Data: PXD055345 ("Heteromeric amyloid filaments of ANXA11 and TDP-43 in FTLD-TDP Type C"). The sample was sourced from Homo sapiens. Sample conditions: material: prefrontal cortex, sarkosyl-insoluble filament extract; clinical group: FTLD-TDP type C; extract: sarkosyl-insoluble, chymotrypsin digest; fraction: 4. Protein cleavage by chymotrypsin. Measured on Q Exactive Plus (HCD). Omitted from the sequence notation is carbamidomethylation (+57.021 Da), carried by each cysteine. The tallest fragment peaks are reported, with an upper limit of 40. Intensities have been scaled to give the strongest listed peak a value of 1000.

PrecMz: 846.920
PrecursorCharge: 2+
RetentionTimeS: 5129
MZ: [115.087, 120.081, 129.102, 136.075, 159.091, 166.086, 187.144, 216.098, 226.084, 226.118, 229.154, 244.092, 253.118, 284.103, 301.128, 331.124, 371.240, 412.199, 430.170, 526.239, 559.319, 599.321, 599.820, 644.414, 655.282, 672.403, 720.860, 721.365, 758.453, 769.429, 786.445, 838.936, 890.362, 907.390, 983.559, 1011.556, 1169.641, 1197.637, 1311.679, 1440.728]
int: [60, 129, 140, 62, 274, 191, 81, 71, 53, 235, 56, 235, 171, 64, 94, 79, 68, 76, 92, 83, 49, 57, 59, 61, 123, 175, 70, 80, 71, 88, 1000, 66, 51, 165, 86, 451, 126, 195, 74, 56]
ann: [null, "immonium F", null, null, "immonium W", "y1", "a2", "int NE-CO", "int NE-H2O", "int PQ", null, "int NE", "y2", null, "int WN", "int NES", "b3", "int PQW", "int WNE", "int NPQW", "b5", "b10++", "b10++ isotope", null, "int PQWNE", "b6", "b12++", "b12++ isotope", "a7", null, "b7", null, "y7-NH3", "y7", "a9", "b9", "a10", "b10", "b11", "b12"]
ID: TIRSTLNPQWNESF
How sure: 99%
Modified residues: none | Elemental formula: C75H113N21O24 | Share of listed intensity explained: 89% | Backbone bonds with an ion: 9 of 13 | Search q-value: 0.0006 | Taxon: Homo sapiens | Precursor neutral mass: 1691.825 Da | Peptide ends: one end was not made by the enzyme | Order not fixed by the main ion series: T1-R3, S4-T5, P8-Q9